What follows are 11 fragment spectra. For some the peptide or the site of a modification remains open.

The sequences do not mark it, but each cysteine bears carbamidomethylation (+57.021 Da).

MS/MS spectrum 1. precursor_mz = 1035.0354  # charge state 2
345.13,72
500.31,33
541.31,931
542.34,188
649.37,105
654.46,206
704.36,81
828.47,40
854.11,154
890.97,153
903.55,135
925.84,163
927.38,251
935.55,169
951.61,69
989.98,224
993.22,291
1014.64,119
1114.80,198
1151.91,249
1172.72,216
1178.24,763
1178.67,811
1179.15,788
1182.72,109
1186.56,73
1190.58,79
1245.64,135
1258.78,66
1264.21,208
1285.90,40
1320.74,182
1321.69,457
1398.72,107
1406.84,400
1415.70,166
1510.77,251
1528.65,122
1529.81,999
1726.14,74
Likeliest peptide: MVSAGEAIQTLASGVIPVYY (probable)
PTMs: none | Theoretical neutral mass: 2068.0551 Da | Error: +0.6 ppm | Organism: Acidithiobacillus caldus | Residues whose order the peaks leave open: M1-Q9, T10-A12, S13-V15, P17-V18
Peak assignments:
y4: 541.31
y13-NH3: 1406.84
b16-H2O: 1510.77
b12: 1172.72
y5: 654.46
y4+i: 542.34
b15: 1415.70
b16: 1528.65
y11: 1182.72
b15-NH3: 1398.72
y2: 345.13
y9-NH3: 951.61

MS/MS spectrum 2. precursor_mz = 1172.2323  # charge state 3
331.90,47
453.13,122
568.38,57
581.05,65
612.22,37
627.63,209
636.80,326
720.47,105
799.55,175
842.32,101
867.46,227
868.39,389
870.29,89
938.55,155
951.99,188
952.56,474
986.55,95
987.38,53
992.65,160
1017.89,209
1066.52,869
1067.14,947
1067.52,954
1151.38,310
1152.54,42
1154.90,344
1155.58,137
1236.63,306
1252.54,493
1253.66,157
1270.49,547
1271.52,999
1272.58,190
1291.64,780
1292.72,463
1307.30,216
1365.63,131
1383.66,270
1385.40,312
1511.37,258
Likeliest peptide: VSPLGNPAMPMPVPMPTLAMVLPGM(ox)EGMATAMMK (outside chance); alternatively VSPLGNPAMPMPVPMPTLAMVLPGMEGM(ox)ATAMMK (outside chance); alternatively VSPLGNPAMPMPVPMPTLAMVLPGMEGMATAM(ox)MK (outside chance); alternatively VSPLGNPAMPMPVPMPTLAMVLPGMEGMATAMM(ox)K (outside chance)
The fragments leave the site open.
Peak assignments, taking the likeliest candidate:
b21^2: 1066.52
b13: 1291.64
y12: 1270.49
b13+i: 1292.72
y13: 1383.66
b9: 867.46
b19^2: 951.99
y11-H2O: 1155.58
y13-H2O: 1365.63
y5: 581.05
b6: 568.38

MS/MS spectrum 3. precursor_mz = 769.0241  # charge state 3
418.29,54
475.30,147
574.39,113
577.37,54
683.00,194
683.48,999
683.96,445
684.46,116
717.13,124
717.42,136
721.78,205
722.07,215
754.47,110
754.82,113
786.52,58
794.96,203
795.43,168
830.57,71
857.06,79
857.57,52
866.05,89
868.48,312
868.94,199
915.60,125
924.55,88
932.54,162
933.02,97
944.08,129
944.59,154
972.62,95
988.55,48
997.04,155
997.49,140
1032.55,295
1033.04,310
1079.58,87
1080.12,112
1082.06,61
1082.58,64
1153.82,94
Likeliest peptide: AAVAEQFGSADAWHEDLMSAAK (probable)
PTMs: none | Theoretical neutral mass: 2304.0481 Da | Error: +1.0 ppm | Residues whose order the peaks leave open: E5-Q6, G8-A21
Peak assignments:
y16^2: 868.48
y19^2: 1032.55
b14^2 or y20^3: 721.78
y15^2: 794.96
b10 or y17^2: 932.54
y18^2: 997.04
b7: 717.42
b21^2: 1080.12
y20^2: 1082.06

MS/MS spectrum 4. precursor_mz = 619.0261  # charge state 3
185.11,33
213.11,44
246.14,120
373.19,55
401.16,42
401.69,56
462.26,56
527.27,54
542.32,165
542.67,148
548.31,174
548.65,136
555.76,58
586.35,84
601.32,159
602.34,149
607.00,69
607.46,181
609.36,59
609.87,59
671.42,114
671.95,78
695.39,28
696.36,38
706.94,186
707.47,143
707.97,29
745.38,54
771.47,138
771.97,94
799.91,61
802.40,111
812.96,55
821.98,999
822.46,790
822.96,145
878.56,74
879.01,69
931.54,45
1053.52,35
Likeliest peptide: VLTEAAVAGKVDDLRGLK (probable)
PTMs: none | Theoretical neutral mass: 1854.0575 Da | Error: -0.5 ppm | Organism: Acidithiobacillus caldus | Residues whose order the peaks leave open: A6-K18
Peak assignments:
y16^2: 821.98
y14^2: 706.94
y16^3: 548.31
y15^2: 771.47
y13^2: 671.42
y5 or y11^2: 586.35
y17^2: 878.56
y16-H2O^2: 812.96
b2: 213.11
a2: 185.11

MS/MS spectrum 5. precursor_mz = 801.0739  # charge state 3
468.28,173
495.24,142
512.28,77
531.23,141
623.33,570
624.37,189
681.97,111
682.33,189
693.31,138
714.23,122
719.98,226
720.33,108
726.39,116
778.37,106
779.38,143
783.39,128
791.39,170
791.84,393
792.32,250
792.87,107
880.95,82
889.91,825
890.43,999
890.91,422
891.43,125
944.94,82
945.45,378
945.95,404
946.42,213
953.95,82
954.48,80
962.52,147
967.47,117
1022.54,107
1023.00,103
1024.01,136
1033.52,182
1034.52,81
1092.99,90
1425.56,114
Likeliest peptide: IMLHQPSGGYQGVAHDIEIHAK (probable)
PTMs: none | Theoretical neutral mass: 2400.2008 Da | Error: -0.4 ppm | Organism: Acidithiobacillus caldus | Residues whose order the peaks leave open: I1-M2, P6-V13, H15-E18, A21-K22
Peak assignments:
y17^2: 890.43
b5: 623.33
y20^3: 719.98
b5+i: 624.37
y19^3: 682.33
y9: 1033.52
y4: 468.28
y8: 962.52
a7: 779.38
b4: 495.24
y6-NH3: 693.31
b19^2: 1024.01
b18^2: 967.47
b6 or b14^2: 720.33
y19^2: 1022.54
b20^2: 1092.99
y17-H2O^2: 880.95
y18-H2O^2: 944.94
y18^2: 953.95
y9+i: 1034.52

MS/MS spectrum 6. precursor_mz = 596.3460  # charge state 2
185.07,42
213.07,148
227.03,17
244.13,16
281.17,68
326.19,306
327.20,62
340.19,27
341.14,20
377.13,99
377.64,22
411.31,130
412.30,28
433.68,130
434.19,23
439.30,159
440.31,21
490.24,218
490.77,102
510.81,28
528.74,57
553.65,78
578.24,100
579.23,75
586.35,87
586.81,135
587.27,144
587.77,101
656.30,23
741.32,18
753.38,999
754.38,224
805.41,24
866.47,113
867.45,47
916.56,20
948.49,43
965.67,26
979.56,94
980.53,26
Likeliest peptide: VLLLPENHTR (secure)
PTMs: none | Theoretical neutral mass: 1190.6772 Da | Error: +0.2 ppm | Organism: Acidithiobacillus caldus | Residues whose order the peaks leave open: V1-L2, E6-H8, T9-R10
Peak assignments:
y6: 753.38
b3: 326.19
y6+i: 754.38
y8^2: 490.24
b4: 439.30
b2: 213.07
precursor-H2O^2: 587.27
a4: 411.31
y7^2: 433.68
y7: 866.47
y6^2: 377.13
y8: 979.56
y7+i: 867.45
a2: 185.07
y8+i: 980.53
y5: 656.30
b4+i: 440.31
b8: 916.56

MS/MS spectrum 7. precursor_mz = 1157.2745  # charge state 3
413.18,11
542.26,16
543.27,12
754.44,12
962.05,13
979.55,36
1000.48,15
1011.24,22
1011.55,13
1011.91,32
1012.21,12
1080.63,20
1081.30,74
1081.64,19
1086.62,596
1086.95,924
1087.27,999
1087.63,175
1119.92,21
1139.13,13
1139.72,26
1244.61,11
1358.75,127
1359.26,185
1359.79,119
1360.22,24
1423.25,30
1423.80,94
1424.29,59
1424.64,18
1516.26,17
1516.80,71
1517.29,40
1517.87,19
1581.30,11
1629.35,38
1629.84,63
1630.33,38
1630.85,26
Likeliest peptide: LVPEWEPTQILAAVAEVRDHSGGNEAQLQALK (probable)
PTMs: none | Theoretical neutral mass: 3468.8001 Da | Error: +0.4 ppm | Organism: Acidithiobacillus caldus | Residues whose order the peaks leave open: L1-V2, P3-W5, P7-Q9, I10-A13, V14-K32
Peak assignments:
y30^3: 1086.95
y26^2: 1358.75
y30^2: 1629.35
y19^2: 1011.91
y27^2: 1423.25
b9: 1080.63

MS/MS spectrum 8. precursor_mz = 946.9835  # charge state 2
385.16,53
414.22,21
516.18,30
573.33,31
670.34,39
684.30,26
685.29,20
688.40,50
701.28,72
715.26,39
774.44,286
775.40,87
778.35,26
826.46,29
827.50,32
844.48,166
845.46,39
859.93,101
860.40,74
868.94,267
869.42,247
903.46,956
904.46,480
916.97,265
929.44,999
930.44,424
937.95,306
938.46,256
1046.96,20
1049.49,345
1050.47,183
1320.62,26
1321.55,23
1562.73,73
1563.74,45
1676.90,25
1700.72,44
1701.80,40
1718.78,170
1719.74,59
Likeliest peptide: YRELFPQDAAELERR (probable)
PTMs: none | Theoretical neutral mass: 1891.9541 Da | Error: -0.9 ppm | Organism: Acidithiobacillus caldus | Residues whose order the peaks leave open: Y1-D8, A9-E11, L12-E13
Peak assignments:
b8: 1049.49
precursor-H2O^2: 937.95
b8+i: 1050.47
b14: 1718.78
y7: 844.48
b14^2: 859.93
b13: 1562.73
b14+i: 1719.74
b13+i: 1563.74
b14-H2O: 1700.72
y7+i: 845.46
y7-NH3: 827.50
y4: 573.33
y7-H2O: 826.46
y5-H2O: 684.30
b11: 1320.62
b11+i: 1321.55

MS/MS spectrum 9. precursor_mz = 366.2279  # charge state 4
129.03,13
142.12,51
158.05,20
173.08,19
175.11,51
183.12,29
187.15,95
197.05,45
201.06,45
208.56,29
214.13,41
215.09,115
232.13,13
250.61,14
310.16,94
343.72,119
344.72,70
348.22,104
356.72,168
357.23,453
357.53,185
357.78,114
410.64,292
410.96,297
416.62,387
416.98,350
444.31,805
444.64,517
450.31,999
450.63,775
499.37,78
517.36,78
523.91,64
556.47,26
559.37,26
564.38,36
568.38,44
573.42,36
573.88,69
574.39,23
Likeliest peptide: ITLHTARPGVVIGK (probable)
PTMs: none | Theoretical neutral mass: 1460.8827 Da | Error: -0.2 ppm | Organism: Acidithiobacillus caldus | Residues whose order the peaks leave open: L3-H4, T5-V10, I12-K14
Peak assignments:
y13^3: 450.31
y12^3: 416.98
b2: 215.09
a2 or y2-NH3: 187.15
b3-H2O: 310.16
y10^2: 499.37
b10^2: 523.91
b2-H2O: 197.05
b11^2: 573.42

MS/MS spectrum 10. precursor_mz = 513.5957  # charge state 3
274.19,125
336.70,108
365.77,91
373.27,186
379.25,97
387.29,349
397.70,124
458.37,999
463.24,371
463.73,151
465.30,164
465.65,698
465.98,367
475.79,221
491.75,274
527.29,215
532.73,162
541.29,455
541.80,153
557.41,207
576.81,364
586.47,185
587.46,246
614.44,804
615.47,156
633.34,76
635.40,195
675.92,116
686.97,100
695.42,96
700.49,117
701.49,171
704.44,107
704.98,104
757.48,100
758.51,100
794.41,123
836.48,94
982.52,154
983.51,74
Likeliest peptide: VANHDQEMGVAIVR (probable)
PTMs: none | Theoretical neutral mass: 1537.7671 Da | Error: -1.2 ppm | Organism: Acidithiobacillus caldus | Residues whose order the peaks leave open: V1-E7, V13-R14
Peak assignments:
y4: 458.37
y6: 614.44
b10^2: 541.29
b8^2: 463.24
b11^2: 576.81
y3: 387.29
b9^2: 491.75
y5: 557.41
y7^2: 373.27
y6+i: 615.47
b9: 982.52
y2: 274.19
b7^2: 397.70
b7: 794.41
y12-H2O^2: 675.92
b12^2: 633.34
b9+i: 983.51

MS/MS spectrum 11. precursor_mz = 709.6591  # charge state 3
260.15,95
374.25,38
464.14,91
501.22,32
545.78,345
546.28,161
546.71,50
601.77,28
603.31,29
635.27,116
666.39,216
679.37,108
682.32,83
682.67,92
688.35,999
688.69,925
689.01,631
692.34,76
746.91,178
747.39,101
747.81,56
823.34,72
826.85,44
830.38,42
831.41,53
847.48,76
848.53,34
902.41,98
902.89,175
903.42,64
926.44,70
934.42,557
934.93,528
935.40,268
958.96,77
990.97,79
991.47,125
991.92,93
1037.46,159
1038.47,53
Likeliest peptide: M(ox)RESDSTVDNESQRSELK (probable)
PTMs: oxidation on M1 | Theoretical neutral mass: 2125.9546 Da | Error: +0.4 ppm | Organism: Acidithiobacillus caldus | Residues whose order the peaks leave open: M1-D5, S6-T7, N10-E11, S12-E16, L17-K18
Peak assignments:
b16^2: 934.42
y9^2: 545.78
y13^2: 746.91
b9: 1037.46
b5: 635.27
y2: 260.15
y7: 847.48
b7: 823.34
b9+i: 1038.47
y7-NH3: 830.38
y7+i: 848.53
y10^2: 603.31

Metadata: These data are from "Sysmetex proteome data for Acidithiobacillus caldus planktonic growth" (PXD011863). Sampled organism(s): Acidithiobacillus caldus. The enzyme used for digestion was trypsin. MS/MS acquired on LTQ Orbitrap Elite. Fragment masses are of low resolution, good to about 0.5 m/z.